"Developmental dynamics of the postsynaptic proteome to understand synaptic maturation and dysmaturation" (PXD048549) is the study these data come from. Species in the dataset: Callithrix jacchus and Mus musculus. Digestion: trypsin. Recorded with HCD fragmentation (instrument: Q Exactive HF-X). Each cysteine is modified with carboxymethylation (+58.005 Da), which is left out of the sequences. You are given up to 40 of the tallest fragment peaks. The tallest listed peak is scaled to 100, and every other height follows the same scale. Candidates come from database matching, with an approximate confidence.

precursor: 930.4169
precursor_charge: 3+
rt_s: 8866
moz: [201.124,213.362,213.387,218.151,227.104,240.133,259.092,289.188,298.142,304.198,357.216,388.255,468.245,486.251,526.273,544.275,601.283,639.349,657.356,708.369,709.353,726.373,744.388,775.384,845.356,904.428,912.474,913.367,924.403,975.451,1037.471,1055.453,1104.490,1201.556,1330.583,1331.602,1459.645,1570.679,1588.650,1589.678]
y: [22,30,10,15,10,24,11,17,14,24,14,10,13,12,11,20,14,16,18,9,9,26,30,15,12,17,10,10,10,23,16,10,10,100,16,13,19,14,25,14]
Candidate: EVKEEEAEEKEEEPEAEEEEVAAK (0.99)
Error: -0.3 ppm
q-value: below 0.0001
Protein match: Neurofilament medium polypeptide (NEFM, A0A8I3WVA2)
Protein positions: 556-579
Protein's organism: Callithrix jacchus
Measured neutral mass: 2788.229 Da
Stretches of unproven order: E1-K3, E5-K10, E13-P14, A23-K24
Identified fragments:
201.124 a2
218.151 y2
227.104 internal-EP
259.092 internal-EE
289.188 y3
298.142 internal-PEA
357.216 b3
388.255 y4
468.245 b4-H2O
486.251 b4
601.283 b10++
775.384 y7
904.428 y8
924.403 precursor-H2O+++
975.451 y9
1055.453 b9-H2O
1104.490 y10
1201.556 b10
1330.583 b11
1459.645 b12
1570.679 b13-H2O